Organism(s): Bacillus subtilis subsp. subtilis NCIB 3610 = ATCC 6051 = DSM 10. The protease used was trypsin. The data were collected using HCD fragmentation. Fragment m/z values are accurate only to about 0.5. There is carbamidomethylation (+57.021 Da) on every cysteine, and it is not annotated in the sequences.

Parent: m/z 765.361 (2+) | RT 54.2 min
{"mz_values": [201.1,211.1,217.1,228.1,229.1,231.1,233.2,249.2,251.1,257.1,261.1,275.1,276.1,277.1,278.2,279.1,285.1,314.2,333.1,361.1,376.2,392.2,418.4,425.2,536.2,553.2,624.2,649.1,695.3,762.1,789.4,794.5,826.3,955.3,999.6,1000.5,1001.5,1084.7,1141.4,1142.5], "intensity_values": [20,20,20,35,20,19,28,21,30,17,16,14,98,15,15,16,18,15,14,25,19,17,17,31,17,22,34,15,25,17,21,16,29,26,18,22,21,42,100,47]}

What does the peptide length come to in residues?
Residue count: 14.

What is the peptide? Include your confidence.
AGFIGEEMAAQFMK (0.99)

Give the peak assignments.
y2-NH3 at 261.1; b3 at 276.1; a4 at 361.1; y3 at 425.2; y4-NH3 at 536.2; y4 at 553.2; y5 at 624.2; y6 at 695.3; y7 at 826.3; y8 at 955.3; y10 at 1141.4; y10+i at 1142.5